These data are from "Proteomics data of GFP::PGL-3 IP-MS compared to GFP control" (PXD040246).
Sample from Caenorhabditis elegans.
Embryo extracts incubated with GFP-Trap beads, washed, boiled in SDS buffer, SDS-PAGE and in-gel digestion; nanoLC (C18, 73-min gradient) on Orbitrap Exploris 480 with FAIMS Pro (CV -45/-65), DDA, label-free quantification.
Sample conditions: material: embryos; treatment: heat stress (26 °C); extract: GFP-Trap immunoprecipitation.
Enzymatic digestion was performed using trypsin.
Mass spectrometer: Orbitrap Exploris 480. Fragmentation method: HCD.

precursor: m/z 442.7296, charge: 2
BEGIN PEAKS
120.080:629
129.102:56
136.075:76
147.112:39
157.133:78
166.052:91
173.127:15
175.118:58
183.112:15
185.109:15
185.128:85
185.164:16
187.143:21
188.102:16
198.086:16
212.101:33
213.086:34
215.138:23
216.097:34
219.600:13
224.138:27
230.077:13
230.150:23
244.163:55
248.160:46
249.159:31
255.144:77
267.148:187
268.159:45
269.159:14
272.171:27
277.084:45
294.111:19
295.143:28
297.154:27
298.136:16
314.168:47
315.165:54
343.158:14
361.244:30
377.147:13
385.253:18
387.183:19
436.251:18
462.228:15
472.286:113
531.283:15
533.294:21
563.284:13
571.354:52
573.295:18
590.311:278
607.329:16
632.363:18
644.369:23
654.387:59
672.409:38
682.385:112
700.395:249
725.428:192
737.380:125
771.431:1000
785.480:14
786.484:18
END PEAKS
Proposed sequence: FFGGDITK, firm, 98%
PTMs: none; Theoretical neutral mass: 883.4440 Da; Bonds covered: 6 of 7; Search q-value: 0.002; Precursor neutral mass: 883.445 Da
Peak identities: y1+ at 147.112, y2+ at 248.160, y3+ at 361.244, y5+ at 533.294, y5++ at 267.148, y6+ at 590.311, y7+ at 737.380, b2+ at 295.143, y1-H2O+ at 129.102, y2-H2O+ at 230.150, GGD internal at 230.077, GGDI internal at 343.158, FGGD internal at 377.147, GDIT internal at 387.183, immonium F at 120.080